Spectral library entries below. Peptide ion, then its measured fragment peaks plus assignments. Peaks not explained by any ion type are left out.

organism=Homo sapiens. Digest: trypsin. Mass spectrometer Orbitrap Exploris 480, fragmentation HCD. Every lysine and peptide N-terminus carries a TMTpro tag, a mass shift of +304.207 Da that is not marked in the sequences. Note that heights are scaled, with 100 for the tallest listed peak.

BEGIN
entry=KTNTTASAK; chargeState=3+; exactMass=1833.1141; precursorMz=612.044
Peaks
305.214 Th / 100 "cleaved tag",
369.263 Th / 21 "b1++",
451.320 Th / 99 "y1+",
476.807 Th / 34 "b3++",
522.357 Th / 63 "y2+",
527.331 Th / 25 "b4++",
577.855 Th / 33 "b5++",
609.389 Th / 98 "y3+",
656.890 Th / 30 "b7++",
680.426 Th / 73 "y4+",
737.515 Th / 24 "b1+",
781.474 Th / 42 "y5+",
882.520 Th / 29 "y6+",
952.613 Th / 14 "b3+",
996.566 Th / 32 "y7+",
1097.611 Th / 44 "y8+"
END
Confidence: 99%

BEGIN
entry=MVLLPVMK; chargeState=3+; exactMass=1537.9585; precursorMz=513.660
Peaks
305.214 Th / 59 "cleaved tag",
436.255 Th / 84 "b1+",
451.320 Th / 88 "y1+",
535.324 Th / 100 "b2+",
582.360 Th / 79 "y2+",
620.413 Th / 12 "a3+",
648.407 Th / 93 "b3+",
681.430 Th / 24 "y3+",
761.495 Th / 17 "b4+",
778.483 Th / 14 "y4+"
END
Confidence: 99%

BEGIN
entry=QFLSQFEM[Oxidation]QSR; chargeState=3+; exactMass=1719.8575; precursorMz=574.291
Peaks
112.087 Th / 4 "immonium R-NH3",
120.081 Th / 100 "immonium F",
158.093 Th / 6 "y1-NH3+",
175.119 Th / 17 "y1+",
201.123 Th / 4 "int LS",
216.098 Th / 7 "int SQ",
245.124 Th / 3 "y2-NH3+",
249.124 Th / 3 "int FE-CO",
262.151 Th / 6 "y2+",
277.118 Th / 3 "int FE",
305.215 Th / 15 "cleaved tag",
373.183 Th / 5 "y3-NH3+",
390.210 Th / 6 "y3+",
405.278 Th / 11 "a1+",
433.273 Th / 86 "b1+",
473.247 Th / 12 "y4-CH4SO+",
537.245 Th / 5 "y4+",
552.346 Th / 17 "a2+",
580.341 Th / 57 "b2+",
602.289 Th / 17 "y5-CH4SO+",
665.430 Th / 4 "a3+",
666.287 Th / 5 "y5+",
693.426 Th / 9 "b3+",
749.358 Th / 24 "y6-CH4SO+",
762.447 Th / 5 "b4-H2O+",
780.458 Th / 3 "b4+",
813.356 Th / 5 "y6+",
877.416 Th / 7 "y7-CH4SO+",
908.516 Th / 2 "b5+",
964.448 Th / 16 "y8-CH4SO+"
END
Confidence: 99%

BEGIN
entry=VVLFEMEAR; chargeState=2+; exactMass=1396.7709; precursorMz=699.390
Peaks
112.087 Th / 9 "immonium R-NH3",
120.081 Th / 51 "immonium F",
158.093 Th / 30 "y1-NH3+",
175.119 Th / 86 "y1+",
213.160 Th / 9 "int VL",
229.130 Th / 21 "y2-NH3+",
246.156 Th / 100 "y2+",
261.091 Th / 13 "int EM",
261.160 Th / 7 "int LF",
277.118 Th / 17 "int FE",
305.215 Th / 34 "cleaved tag",
375.199 Th / 7 "y3+",
376.288 Th / 25 "a1+",
390.202 Th / 11 "int LFE",
404.283 Th / 46 "b1+",
408.159 Th / 6 "int FEM",
489.212 Th / 7 "y4-NH3+",
489.270 Th / 7 "int VLFE",
503.351 Th / 34 "b2+",
506.239 Th / 39 "y4+",
616.436 Th / 42 "b3+",
635.284 Th / 8 "y5+",
763.504 Th / 18 "b4+",
782.352 Th / 10 "y6+",
892.547 Th / 27 "b5+",
895.433 Th / 14 "y7+",
994.503 Th / 22 "y8+"
END
Confidence: 99%